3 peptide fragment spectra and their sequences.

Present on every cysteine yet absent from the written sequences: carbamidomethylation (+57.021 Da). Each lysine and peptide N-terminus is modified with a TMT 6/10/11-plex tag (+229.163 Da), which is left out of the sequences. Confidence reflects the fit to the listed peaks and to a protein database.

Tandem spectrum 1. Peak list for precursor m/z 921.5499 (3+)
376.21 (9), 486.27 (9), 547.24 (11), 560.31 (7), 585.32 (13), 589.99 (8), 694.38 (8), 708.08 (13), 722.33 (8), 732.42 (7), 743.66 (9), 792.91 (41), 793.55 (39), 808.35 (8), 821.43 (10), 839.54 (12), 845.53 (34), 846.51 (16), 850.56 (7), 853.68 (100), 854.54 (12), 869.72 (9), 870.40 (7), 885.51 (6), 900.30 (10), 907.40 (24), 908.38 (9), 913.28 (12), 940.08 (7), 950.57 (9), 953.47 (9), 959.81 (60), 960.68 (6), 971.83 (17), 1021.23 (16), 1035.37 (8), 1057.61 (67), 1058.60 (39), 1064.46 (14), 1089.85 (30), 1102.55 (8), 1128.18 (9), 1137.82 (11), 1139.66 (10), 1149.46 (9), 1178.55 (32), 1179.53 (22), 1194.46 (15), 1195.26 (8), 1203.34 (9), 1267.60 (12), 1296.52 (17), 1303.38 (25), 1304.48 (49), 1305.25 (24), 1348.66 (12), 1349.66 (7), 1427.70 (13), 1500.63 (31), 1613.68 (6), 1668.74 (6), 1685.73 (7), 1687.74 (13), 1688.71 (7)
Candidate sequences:
  QQVHVELDVAKPDLTAALK, probability 99%
Formula: C116[13C]12H215N28[15N]3O35
Residues whose order the peaks leave open: P12-D13, T15-A16
Fragment ions:
376.21 → y1
560.31 → y3
732.42 → y5
845.53 → y6
1057.61 → y8
708.08 → y9^2+
743.66 → y10^2+
792.91 → y11^2+
850.56 → y12^2+
907.40 → y13^2+
971.83 → y14^2+
1021.23 → y15^2+
1089.85 → y16^2+
1139.66 → y17^2+
1203.34 → y18^2+
486.27 → b2
585.32 → b3
722.33 → b4
821.43 → b5
950.57 → b6
1178.55 → b8
589.99 → b8^2+
1348.66 → b10
853.68 → b11^2+
959.81 → b13^2+
1102.55 → b16^2+
1137.82 → b17^2+
694.38 → a4
1194.46 → b18^2+ or y18-H2O^2+
846.51 → y6 isotope
1058.60 → y8 isotope
1179.53 → b8 isotope
1349.66 → b10 isotope

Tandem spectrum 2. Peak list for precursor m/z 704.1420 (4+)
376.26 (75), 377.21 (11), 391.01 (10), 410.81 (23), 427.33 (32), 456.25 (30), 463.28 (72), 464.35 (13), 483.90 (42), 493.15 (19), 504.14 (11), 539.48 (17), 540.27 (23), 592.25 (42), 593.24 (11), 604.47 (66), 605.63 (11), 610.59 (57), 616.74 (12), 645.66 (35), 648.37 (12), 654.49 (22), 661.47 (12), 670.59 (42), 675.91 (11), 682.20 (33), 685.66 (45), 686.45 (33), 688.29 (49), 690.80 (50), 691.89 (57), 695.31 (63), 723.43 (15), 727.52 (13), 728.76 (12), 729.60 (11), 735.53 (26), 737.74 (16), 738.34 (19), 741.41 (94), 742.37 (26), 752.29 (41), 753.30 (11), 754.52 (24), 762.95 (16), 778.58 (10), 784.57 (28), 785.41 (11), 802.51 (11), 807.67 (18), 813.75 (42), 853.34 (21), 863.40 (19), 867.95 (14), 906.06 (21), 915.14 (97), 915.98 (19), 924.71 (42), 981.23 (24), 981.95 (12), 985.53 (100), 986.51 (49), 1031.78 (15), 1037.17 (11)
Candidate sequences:
  IIPSTPFPQEGQPLILTCESK, probability 99%
Formula: C122[13C]8H211N27[15N]2O37S
Residues whose order the peaks leave open: I1-I2, P3-T5, P6-F7, P8-E10, G11-Q12, P13-L14
Fragment ions:
376.26 → y1
463.28 → y2
592.25 → y3
752.29 → y4
853.34 → y5
427.33 → y5^2+
483.90 → y6^2+
540.27 → y7^2+
738.34 → y11^2+
915.14 → y14^2+
1037.17 → y16^2+
456.25 → b2
741.41 → b5
985.53 → b7
670.59 → b10^2+
762.95 → b12^2+
867.95 → b14^2+
924.71 → b15^2+
981.23 → b16^2+
1031.78 → b17^2+
723.43 → b5-H2O
661.47 → b10-H2O^2+
802.51 → y12^2+ or b13-H2O^2+
377.21 → y1 isotope
464.35 → y2 isotope
593.24 → y3 isotope
742.37 → b5 isotope
753.30 → y4 isotope
986.51 → b7 isotope

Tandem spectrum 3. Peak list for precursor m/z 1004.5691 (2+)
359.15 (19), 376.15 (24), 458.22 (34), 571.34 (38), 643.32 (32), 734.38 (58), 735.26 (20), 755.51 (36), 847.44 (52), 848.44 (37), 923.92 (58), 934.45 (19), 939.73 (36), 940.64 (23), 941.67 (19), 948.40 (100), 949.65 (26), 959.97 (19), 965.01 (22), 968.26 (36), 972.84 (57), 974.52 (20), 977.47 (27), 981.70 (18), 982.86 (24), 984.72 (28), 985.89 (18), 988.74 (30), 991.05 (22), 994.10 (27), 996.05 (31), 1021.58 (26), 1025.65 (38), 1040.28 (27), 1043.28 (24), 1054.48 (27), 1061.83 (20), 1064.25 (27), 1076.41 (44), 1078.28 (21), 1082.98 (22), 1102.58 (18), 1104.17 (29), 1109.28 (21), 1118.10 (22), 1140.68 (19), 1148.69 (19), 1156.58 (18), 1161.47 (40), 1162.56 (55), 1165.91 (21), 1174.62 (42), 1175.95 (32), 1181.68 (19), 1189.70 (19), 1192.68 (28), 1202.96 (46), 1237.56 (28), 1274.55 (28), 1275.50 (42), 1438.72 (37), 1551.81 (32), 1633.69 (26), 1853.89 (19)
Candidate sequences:
  EVIYICPFNGPIK, probability 99%
Formula: C89[13C]8H152N18[15N]2O23S
Residues whose order the peaks leave open: C6-N9, G10-I12
Fragment ions:
376.15 → y1
643.32 → y4
1161.47 → y8
1274.55 → y9
359.15 → b1
458.22 → b2
571.34 → b3
734.38 → b4
847.44 → b5
996.05 → p-H2O^2+
735.26 → b4 isotope

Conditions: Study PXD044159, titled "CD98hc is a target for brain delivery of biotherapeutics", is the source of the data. Sample source (organism): Homo sapiens. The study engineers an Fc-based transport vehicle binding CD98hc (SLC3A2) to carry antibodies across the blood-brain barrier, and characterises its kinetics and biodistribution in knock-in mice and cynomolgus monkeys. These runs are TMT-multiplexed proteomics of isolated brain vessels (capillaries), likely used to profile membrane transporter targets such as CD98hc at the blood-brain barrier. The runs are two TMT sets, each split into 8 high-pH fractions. Proteolytic enzyme: trypsin. Instrument and fragmentation method: Orbitrap Fusion, CID. MS2 resolution: low (0.5 m/z tolerance).